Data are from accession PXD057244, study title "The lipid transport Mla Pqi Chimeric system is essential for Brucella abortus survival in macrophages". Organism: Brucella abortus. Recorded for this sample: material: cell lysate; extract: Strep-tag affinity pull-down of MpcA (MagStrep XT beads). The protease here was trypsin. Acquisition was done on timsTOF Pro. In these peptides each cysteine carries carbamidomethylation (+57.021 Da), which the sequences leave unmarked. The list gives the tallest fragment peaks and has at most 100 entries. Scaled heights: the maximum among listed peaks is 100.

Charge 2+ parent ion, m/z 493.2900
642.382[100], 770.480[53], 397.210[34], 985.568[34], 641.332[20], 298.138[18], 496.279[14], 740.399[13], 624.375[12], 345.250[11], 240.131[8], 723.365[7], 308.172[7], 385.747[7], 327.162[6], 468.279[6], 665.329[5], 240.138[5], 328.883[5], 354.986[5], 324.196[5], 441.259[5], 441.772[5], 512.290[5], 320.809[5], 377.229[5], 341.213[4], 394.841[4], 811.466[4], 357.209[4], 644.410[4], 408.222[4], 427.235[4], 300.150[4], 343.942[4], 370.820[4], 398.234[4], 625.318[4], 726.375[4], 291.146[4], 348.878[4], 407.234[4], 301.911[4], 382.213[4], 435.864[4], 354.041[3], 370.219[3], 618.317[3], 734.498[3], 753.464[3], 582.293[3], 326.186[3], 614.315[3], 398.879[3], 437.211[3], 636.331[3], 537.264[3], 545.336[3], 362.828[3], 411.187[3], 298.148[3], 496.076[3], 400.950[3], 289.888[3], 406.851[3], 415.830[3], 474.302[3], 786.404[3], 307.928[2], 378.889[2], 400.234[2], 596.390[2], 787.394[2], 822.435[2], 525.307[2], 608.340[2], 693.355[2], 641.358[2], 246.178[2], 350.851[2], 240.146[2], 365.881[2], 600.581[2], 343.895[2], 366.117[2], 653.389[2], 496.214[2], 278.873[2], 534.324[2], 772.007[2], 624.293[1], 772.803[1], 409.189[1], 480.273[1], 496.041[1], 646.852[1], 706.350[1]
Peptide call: SQKPAEVVK
Est. probability: 99%
Other possibilities: nothing close
Formula: C43H76N12O14
Precursor mass error: +5.1 ppm
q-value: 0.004
Taxon: Brucella abortus
Measured neutral mass: 984.565 Da
Termini: one end was not made by the enzyme
Ion assignments: 246.18: y2+, 326.19: b3-H2O+, 327.16: b3-NH3+, 345.25: y3+, 377.23: y7-NH3++, 385.75: y7++, 397.21: internal PAEV, 441.26: y8-NH3++, 474.30: y4+, 496.28: internal PAEVV, 512.29: b5+, 545.34: y5+, 624.29: b6-NH3+, 624.38: y6-H2O+, 641.33: b6+, 642.38: y6+, 723.37: b7-NH3+, 740.40: b7+, 753.46: y7-NH3+, 770.48: y7+, 822.44: b8-NH3+